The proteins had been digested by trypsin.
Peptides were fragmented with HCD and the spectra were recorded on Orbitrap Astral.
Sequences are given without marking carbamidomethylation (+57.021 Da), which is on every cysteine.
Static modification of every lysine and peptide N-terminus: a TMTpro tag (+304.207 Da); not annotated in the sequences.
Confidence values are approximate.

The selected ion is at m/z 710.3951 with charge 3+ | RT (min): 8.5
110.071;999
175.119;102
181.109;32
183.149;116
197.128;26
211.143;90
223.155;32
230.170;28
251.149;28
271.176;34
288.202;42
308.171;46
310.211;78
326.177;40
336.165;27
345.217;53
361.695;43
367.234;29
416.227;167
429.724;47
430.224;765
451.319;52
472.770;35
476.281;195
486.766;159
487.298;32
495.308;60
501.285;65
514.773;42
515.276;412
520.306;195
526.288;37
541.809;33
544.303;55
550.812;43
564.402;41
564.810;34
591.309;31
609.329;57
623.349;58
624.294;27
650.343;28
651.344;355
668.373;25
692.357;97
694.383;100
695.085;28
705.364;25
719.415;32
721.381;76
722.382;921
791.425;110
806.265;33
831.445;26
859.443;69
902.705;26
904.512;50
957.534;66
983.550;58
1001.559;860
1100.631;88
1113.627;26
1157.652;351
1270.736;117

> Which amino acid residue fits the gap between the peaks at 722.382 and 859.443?
Gap 137.061: histidine (H), residue mass 137.059.

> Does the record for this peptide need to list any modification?
Nope.

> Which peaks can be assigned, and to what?
175.119 y1 +R | 288.202 y2 +L | 476.281 y4 +ST | 591.309 y5 +D | 692.357 y6 +T | 791.425 y7 +V | 904.512 y8 +I | 1001.559 y9 +P | 501.285 y9++ | 1100.631 y10 +V | 1157.652 y11 +G | 1270.736 y12 +L | 520.306 b2 +TN | 651.344 b3 +M | 722.382 b4 +A | 859.443 b5 +H | 430.224 b5++ | 486.766 b6++ +L | 515.276 b7++ +G | 564.810 b8++ +V | 719.415 b11++ +PIV | 271.176 y2-NH3 | 983.550 y9-H2O | 541.809 y10-H2O++ | 623.349 a3 | 694.383 a4 | 831.445 a5 | 183.149 int. PI-CO | 197.128 int. VP | 211.143 int. PI | 223.155 int. HL-CO | 251.149 int. HL | 308.171 int. HLG | 310.211 int. VPI | 367.234 int. LGVP | 526.288 int. PIVTD | 110.071 imm(H)

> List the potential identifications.
TNMAHLGVPIVTDSTLR - 0.99

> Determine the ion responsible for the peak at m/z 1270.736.
That's y12 at m/z 1270.736, in other words the last 12 residues (LGVPIVTDSTLR), charge 1+.

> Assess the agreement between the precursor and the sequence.
The mass error is 0.0 ppm, as the calculated m/z is 710.3951.

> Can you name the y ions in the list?
y1, y2, y4, y5, y6, y7, y8, y9, y10, y11 and y12.